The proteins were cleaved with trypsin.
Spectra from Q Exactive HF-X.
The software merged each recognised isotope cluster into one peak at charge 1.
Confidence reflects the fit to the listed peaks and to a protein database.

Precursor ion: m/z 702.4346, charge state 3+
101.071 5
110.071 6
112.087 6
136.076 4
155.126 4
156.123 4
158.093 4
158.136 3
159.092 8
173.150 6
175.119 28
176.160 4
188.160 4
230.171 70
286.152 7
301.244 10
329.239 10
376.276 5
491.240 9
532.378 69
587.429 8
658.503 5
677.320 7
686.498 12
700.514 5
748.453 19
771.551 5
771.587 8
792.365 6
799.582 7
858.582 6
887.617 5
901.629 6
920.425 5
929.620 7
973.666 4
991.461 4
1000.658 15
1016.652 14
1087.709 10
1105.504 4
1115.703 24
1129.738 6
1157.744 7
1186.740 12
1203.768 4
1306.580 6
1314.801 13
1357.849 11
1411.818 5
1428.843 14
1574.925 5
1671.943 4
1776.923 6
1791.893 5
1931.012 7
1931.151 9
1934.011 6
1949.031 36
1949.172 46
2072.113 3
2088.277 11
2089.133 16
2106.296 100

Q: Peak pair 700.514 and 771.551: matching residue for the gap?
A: The peaks are 71.037 apart, matching alanine (A) with residue mass 71.037.

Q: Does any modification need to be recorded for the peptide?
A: Yes, this peptide has a TMT 6/10/11-plex tag on the N-terminus, a TMT 6/10/11-plex tag on K1 and a TMT 6/10/11-plex tag on K12.

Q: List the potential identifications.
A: [TMT6plex]-K[TMT6plex]LASASLLDTDK[TMT6plex]R - 0.99

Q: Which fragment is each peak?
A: 175.12 is y1 | 532.38 is y2 | 748.45 is y4 | 587.43 is b1 | 700.51 is b2 | 771.55 is b3 | 858.58 is b4 | 929.62 is b5 | 1016.65 is b6 | 1129.74 is b7 | 1357.85 is b9 | 158.09 is y1-NH3 | 901.63 is a5 | 112.09 is Imm-R-NH3 | 230.17 is whole tag